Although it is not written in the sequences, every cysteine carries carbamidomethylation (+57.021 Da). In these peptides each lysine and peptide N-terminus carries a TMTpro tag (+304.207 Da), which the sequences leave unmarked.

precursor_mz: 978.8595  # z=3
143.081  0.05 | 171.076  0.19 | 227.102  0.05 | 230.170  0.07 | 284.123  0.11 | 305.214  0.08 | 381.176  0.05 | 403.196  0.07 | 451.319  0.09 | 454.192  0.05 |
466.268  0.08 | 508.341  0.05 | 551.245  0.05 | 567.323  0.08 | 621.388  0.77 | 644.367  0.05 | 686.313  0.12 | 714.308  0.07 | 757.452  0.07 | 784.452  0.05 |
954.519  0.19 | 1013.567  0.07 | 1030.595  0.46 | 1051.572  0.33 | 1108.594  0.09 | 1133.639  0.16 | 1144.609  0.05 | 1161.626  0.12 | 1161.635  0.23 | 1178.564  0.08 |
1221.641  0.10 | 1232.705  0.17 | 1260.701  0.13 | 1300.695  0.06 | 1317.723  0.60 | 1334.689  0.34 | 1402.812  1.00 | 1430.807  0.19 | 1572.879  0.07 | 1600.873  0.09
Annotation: 451.319 y1+; 508.341 y2+; 621.388 y3+; 784.452 y4+; 954.519 y6+; 1051.572 y7+; 1108.594 y8+; 1221.641 y9+; 1334.689 y10+; 1030.595 b8+; 1161.635 b9+; 1260.701 b10+; 1317.723 b11+; 1430.807 b12+; 1600.873 b14+; 644.367 b3-NH3+; 757.452 b4-NH3+; 1013.567 b8-NH3+; 1144.609 b9-NH3+; 1300.695 b11-NH3+; 1133.639 a9+; 1232.705 a10+; 1402.812 a12+; 1572.879 a14+; 143.081 int AA; 171.076 int P[Oxidation]G; 227.102 int P[Oxidation]P[Oxidation]; 284.123 int P[Oxidation]GP[Oxidation]; 381.176 int P[Oxidation]P[Oxidation]GP; 454.192 int P[Oxidation]GP[Oxidation]P[Oxidation]G; 551.245 int P[Oxidation]GP[Oxidation]P[Oxidation]GP; 305.214 tag ion
Peptide matches:
1. REALGAAGMVGLP[Oxidation]GP[Oxidation]P[Oxidation]GPP[Oxidation]GYP[Oxidation]GK: fair, 75%

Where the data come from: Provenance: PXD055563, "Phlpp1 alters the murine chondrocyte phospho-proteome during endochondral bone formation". The sample derives from Mus musculus. Proteins were subjected to digestion with trypsin. The mass spectrometer used for acquisition was Orbitrap Fusion Lumos.